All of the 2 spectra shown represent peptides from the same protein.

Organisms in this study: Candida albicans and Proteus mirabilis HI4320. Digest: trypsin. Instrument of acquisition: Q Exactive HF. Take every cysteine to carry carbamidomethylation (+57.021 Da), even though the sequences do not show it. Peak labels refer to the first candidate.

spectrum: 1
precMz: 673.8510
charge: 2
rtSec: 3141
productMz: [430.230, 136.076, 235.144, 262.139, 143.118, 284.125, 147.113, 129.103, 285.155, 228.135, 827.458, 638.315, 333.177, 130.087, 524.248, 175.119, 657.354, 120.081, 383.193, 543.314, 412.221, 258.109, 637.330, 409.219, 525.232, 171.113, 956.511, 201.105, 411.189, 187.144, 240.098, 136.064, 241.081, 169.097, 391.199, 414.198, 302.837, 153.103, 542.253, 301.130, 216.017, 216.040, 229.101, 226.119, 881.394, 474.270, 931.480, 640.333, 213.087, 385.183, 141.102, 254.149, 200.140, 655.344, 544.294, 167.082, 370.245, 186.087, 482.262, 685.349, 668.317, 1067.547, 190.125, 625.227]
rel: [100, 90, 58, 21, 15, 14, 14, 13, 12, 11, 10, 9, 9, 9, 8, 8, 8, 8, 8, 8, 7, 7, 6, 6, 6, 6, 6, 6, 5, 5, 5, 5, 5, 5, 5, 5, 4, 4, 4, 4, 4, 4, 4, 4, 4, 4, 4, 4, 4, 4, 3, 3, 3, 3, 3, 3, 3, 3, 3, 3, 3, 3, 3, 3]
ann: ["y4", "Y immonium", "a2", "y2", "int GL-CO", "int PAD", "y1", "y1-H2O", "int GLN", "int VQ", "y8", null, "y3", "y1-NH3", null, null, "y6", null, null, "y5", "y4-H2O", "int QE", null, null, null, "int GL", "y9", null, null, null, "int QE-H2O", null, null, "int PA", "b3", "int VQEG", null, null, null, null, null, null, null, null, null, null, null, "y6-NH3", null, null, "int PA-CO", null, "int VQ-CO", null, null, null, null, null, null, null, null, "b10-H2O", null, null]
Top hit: YVQEGLNIPADK (0.99)

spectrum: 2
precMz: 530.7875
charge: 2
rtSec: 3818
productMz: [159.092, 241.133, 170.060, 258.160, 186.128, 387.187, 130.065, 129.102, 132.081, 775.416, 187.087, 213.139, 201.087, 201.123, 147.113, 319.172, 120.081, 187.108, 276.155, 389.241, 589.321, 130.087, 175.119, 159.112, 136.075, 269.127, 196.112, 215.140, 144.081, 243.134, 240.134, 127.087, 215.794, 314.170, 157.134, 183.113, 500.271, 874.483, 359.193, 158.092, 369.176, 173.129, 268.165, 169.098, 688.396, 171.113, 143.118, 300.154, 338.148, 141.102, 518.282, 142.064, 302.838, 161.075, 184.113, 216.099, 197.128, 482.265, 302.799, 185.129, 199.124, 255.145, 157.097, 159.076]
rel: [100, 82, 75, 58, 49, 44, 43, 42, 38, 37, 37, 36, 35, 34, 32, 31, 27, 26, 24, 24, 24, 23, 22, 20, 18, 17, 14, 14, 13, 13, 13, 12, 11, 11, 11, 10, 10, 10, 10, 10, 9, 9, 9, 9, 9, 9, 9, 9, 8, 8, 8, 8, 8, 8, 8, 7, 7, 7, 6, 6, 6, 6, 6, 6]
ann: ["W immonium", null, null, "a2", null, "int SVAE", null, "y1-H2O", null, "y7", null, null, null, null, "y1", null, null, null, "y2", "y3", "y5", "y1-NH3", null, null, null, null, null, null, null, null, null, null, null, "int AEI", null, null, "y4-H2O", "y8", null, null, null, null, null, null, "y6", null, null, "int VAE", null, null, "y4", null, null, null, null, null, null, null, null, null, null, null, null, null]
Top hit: WVSVAEIEK (0.99)

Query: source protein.
Class B acid phosphatase (aphA, B4ET41, Proteus mirabilis).

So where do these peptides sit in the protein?
WVSVAEIEK (48-56), YVQEGLNIPADK (150-161).

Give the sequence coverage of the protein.
They cover 9% of the protein, 21 of its 237 residues.